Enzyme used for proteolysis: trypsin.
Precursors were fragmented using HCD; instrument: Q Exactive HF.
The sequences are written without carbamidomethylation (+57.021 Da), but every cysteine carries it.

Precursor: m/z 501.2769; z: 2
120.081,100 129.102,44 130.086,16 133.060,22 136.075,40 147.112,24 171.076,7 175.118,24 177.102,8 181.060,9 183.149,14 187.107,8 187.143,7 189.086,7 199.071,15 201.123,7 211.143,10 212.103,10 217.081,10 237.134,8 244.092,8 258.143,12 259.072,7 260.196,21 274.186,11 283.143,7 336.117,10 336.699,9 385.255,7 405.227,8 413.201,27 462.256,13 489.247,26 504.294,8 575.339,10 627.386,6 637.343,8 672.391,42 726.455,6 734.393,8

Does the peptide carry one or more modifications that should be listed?
No.

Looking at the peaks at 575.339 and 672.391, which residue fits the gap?
Gap 97.052: proline (P), residue mass 97.053.

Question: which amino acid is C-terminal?
K, lysine.

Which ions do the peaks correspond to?
- y1, 147.11
- y2, 260.20
- y4, 462.26
- y5, 575.34
- y6, 672.39
- y6 2+, 336.70
- b2, 217.08
- y1-H2O, 129.10
- y1-NH3, 130.09
- b2-H2O, 199.07
- a2, 189.09
- int PLSD, 413.20

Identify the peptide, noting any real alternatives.
* ESIPLSDLK | secure

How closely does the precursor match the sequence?
Calculation gives m/z 501.2793, hence an error of -4.8 ppm.

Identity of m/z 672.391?
The peak at m/z 672.391 is assigned to y6, which represents the last 6 residues (PLSDLK), charge 1+.